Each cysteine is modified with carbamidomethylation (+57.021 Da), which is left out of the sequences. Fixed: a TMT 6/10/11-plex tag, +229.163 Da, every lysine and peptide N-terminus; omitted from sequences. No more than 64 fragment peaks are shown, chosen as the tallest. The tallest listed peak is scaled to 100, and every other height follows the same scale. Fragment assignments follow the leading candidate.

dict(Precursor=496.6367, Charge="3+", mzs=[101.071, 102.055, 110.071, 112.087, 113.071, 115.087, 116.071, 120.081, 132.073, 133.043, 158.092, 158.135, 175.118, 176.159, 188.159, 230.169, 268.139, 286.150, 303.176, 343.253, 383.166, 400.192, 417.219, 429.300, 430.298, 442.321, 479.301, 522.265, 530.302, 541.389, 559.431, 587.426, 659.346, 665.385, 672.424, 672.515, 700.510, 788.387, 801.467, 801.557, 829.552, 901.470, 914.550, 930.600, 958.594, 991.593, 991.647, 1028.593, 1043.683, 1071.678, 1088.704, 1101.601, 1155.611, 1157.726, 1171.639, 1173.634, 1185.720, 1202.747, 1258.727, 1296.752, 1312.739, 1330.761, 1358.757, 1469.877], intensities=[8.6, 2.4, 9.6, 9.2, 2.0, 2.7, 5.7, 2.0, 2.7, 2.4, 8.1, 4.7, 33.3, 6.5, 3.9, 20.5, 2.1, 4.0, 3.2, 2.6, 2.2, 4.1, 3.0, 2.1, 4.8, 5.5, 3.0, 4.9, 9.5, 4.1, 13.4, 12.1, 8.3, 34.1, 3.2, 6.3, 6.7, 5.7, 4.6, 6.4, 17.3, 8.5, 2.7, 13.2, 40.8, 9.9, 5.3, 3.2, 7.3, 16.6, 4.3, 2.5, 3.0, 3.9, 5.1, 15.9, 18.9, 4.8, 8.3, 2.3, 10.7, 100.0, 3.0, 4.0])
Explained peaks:
175.118,y1 +R
303.176,y2 +Q
417.219,y3 +N
530.302,y4 +L
659.346,y5 +E
788.387,y6 +E
901.470,y7 +L
587.426,b1 +K
700.510,b2 +L
829.552,b3 +E
958.594,b4 +E
1071.678,b5 +L
1185.720,b6 +N
158.092,y1-NH3
286.150,y2-NH3
400.192,y3-NH3
1296.752,b7-NH3
559.431,a1
672.515,a2
801.557,a3
930.600,a4
1043.683,a5
1157.726,a6
101.071,Imm-Q
102.055,Imm-E
112.087,Imm-R-NH3
230.169,intact tag
Candidate peptides:
* KLEELNQR | 99%
Calculated monoisotopic mass: 1486.8873 Da; Share of listed intensity explained: 50%; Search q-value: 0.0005; Protein: Vinculin (NEMVEDRAFT_v1g245872, A7SKI3); Location: 468-475; Neutral mass: 1486.888 Da

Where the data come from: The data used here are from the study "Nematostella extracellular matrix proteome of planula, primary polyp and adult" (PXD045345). The sample under study is from Nematostella vectensis. Sample conditions: material: decellularized mesoglea (extracellular matrix). The protease used was trypsin. Instrument: Q Exactive.